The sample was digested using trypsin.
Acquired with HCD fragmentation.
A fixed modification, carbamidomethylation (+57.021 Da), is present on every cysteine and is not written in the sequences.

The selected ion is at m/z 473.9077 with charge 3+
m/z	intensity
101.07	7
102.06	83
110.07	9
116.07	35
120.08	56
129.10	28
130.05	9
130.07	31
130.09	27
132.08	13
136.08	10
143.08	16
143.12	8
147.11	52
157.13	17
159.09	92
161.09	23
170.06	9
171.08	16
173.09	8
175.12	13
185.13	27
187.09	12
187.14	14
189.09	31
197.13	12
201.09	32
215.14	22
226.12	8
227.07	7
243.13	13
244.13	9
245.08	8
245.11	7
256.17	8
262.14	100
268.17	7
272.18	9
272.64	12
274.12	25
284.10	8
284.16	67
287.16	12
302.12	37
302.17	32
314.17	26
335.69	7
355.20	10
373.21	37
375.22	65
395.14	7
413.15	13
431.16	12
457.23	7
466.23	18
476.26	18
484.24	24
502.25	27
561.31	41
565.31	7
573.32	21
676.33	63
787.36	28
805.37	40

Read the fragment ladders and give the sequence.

With m/z 473.9077 and charge 3+, the precursor has a neutral mass of 1418.701 Da.

y ions in order from the C-terminus, measured from water plus a proton (19.018):
y1 147.11: +128.09 = K
y2 262.14: +115.03 = D
y3 375.22: +113.08 = L/I
y4 561.31: +186.09 = W
y5 676.33: +115.02 = D
y6 805.37: +129.04 = E
Last y -> MH+ (whole peptide): 614.34 = an unresolved gap

b ions in order from the N-terminus, measured from a proton (1.007):
b2 189.09: +188.08 = possibly S + T
b3 302.17: +113.08 = L/I
b4 373.21: +71.04 = A
b5 502.25: +129.04 = E

The complement of y 805.37 lies 113.10 from b 502.25: L/I

Partial sequence: {188.08}LAELEDWLDK. Leu and Ile weigh the same, so both are written L.

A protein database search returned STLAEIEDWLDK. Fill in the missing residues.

188.08: ST, 188.080 by calculation
Calculated mass 1418.693 Da; observed 1418.701 Da.

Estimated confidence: near certain, 99%
Peaks accounted for:
| m/z | ion |
|---|---|
| 147.11 | y1 |
| 262.14 | y2 |
| 375.22 | y3 |
| 561.31 | y4 |
| 676.33 | y5 |
| 805.37 | y6 |
| 189.09 | b2 |
| 302.17 | b3 |
| 373.21 | b4 |
| 502.25 | b5 |
| 129.10 | y1-H2O |
| 130.09 | y1-NH3 |
| 244.13 | y2-H2O |
| 245.11 | y2-NH3 |
| 272.64 | y4-NH3^2+ |
| 787.36 | y6-H2O |
| 171.08 | b2-H2O |
| 284.16 | b3-H2O |
| 355.20 | b4-H2O |
| 484.24 | b5-H2O |
| 161.09 | a2 |
| 157.13 | int. LA-CO |
| 173.09 | int. AE-CO |
| 185.13 | int. LA |
| 187.14 | int. TL-CO |
| 197.13 | int. TL-H2O |
| 201.09 | int. AE |
| 215.14 | int. TL |
| 227.07 | int. ED-H2O |
| 243.13 | int. EI |
| 245.08 | int. ED |
| 274.12 | int. DW-CO |
| 302.12 | int. DW |
| 314.17 | int. LAE |
| 413.15 | int. EDW-H2O |
| 431.16 | int. EDW |
| 102.06 | imm. E |
| 159.09 | imm. W |